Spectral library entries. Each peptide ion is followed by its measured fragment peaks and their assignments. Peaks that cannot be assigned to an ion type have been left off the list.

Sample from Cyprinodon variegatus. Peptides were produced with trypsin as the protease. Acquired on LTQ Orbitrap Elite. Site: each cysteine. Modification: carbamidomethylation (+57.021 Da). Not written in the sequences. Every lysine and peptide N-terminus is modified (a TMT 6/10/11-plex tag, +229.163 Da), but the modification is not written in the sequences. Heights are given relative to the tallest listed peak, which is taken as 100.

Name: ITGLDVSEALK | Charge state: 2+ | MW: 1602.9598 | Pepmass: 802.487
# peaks
(230.170 100) (whole tag)
(286.140 3) (int(GLD))
(288.118 3) (int(SEA))
(315.259 27) (a1)
(343.254 26) (b1)
(376.276 24) (y1)
(387.187 10) (int(TGLD))
(416.307 3) (a2)
(444.302 9) (b2)
(489.359 11) (y2)
(501.323 12) (b3)
(560.397 13) (y3)
(586.413 8) (a4)
(614.407 7) (b4)
(689.440 6) (y4)
(729.435 48) (b5)
(776.472 14) (y5)
(800.502 2) (a6)
(828.503 9) (b6)
(875.540 11) (y6)
(915.534 8) (b7)
(990.565 6) (y7)
(1016.585 3) (a8)
(1026.568 3) (b8-H2O)
(1044.577 14) (b8)
(1087.616 2) (a9)
(1103.653 2) (y8)
(1115.613 9) (b9)
(1160.671 7) (y9)
(1228.702 2) (b10)
(1261.720 11) (y10)
(1603.966 28) (p)
Estimated confidence: 0.99

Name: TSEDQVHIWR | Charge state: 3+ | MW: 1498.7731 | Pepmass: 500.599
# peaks
(101.071 19) (imm(Q))
(102.055 10) (imm(E))
(110.071 76) (imm(H))
(159.091 8) (imm(W))
(175.119 45) (y1)
(230.170 86) (whole tag)
(303.222 8) (a1)
(306.174 24) (y4++)
(331.218 21) (b1)
(344.172 16) (y2-NH3)
(361.197 31) (y2)
(418.249 20) (b2)
(474.284 51) (y3)
(519.298 14) (a3)
(547.291 32) (b3)
(611.341 75) (y4)
(662.319 100) (b4)
(710.409 7) (y5)
(762.380 26) (a5)
(790.374 22) (b5)
Estimated confidence: 0.99

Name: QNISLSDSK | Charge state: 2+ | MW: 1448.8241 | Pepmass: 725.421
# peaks
(230.170 100) (whole tag)
(330.234 24) (a1)
(358.229 39) (b1)
(376.276 12) (y1)
(444.277 11) (a2)
(463.308 41) (y2)
(472.272 45) (b2)
(557.361 19) (a3)
(578.334 10) (y3)
(585.355 18) (b3)
(644.393 3) (a4)
(654.375 4) (b4-H2O)
(665.368 13) (y4)
(672.387 20) (b4)
(716.906 3) (p-NH3++)
(757.475 5) (a5)
(767.455 2) (b5-H2O)
(778.450 5) (y5)
(785.470 8) (b5)
(847.469 2) (y6-H2O)
(865.482 21) (y6)
(872.500 4) (b6)
(978.562 5) (y7)
(987.532 15) (b7)
(1092.604 10) (y8)
(1449.831 36) (p)
Estimated confidence: 0.99